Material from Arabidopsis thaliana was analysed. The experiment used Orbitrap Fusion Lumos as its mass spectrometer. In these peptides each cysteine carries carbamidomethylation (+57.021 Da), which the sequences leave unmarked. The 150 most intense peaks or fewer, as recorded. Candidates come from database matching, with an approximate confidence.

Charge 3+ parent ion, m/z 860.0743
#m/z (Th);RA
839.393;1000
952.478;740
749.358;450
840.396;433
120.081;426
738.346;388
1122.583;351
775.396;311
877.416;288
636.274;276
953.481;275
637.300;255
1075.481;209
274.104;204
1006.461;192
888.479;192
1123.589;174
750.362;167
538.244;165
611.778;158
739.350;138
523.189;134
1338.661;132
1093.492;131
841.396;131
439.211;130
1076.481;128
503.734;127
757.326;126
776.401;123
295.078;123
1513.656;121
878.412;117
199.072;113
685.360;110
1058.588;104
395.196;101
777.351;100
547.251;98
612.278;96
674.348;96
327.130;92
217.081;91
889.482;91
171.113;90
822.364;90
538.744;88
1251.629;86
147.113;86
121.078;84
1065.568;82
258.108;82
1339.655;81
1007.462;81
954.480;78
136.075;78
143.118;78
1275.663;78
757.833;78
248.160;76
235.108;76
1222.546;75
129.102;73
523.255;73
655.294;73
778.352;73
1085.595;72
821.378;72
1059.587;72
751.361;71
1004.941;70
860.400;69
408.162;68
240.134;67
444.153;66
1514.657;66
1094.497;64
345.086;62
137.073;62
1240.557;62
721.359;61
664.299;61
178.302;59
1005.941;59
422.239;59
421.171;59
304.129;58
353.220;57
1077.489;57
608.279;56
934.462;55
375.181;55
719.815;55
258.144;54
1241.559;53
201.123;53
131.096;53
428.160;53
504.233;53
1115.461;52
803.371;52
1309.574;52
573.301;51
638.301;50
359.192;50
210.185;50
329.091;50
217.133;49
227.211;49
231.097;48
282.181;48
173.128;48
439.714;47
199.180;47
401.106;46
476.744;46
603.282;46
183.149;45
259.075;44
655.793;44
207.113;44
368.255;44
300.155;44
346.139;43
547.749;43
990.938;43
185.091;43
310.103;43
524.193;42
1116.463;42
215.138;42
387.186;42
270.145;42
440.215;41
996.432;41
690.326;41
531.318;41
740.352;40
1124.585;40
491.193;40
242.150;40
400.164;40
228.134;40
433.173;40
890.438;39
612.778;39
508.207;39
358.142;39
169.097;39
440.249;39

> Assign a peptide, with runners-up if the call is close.
M(ox)M(ox)LDLLQESFSEGLITTNQM(ox)TK
ID confidence: 0.99

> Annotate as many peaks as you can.
ion	m/z
y1	147.113
y2	248.160
y3	395.196
y4	523.255
y5	637.300
y6	738.346
y7	839.393
y8	952.478
y8^2	476.744
y9	1065.568
y10	1122.583
y11	1251.629
y12	1338.661
b2	295.078
b3	408.162
b4	523.189
b5	636.274
b6	749.358
b7	877.416
b8	1006.461
b9	1093.492
b10	1240.557
b13	1513.656
y1-18	129.102
y5-64	573.301
y6-64	674.348
y7-64	775.396
y7-18	821.378
y7-17	822.364
y8-64	888.479
y8-18	934.462
y10-64	1058.588
b6-64	685.360
b9-18	1075.481
b10-18	1222.546
b11-18	1309.574
a5	608.279
a6	721.359
internal-GL-28	143.118
internal-GL	171.113
internal-ES-18	199.072
internal-SF-28	207.113
internal-IT	215.138
internal-ES	217.081
internal-SF	235.108
internal-LQ	242.150
internal-QE	258.108
internal-SEG	274.104
internal-EGL	300.155
internal-SEGL	387.186
internal-FSEG	421.171
internal-TNQM(ox)	491.193
Imm-F	120.081
b4 M+1	524.193
y5 M+1	638.301
y6 M+1	739.350
y6 M+2	740.352
b6 M+1	750.362
b6 M+2	751.361
y7-64 M+1	776.401
y7 M+1	840.396
y7 M+2	841.396
b7 M+1	878.412
y8-64 M+1	889.482
y8 M+1	953.481
y8 M+2	954.480
b8 M+1	1007.462
y10-64 M+1	1059.587
b9-18 M+1	1076.481
b9-18 M+2	1077.489
b9 M+1	1094.497
y10 M+1	1123.589
y10 M+2	1124.585
b10 M+1	1241.559
y12 M+1	1339.655
b13 M+1	1514.657

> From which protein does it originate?
MA3 DOMAIN-CONTAINING TRANSLATION REGULATORY FACTOR 3 (MRF3, Q8W4Q4), residues 630 to 651.

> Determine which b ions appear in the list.
b2, b3, b4, b5, b6, b7, b8, b9, b10 and b13.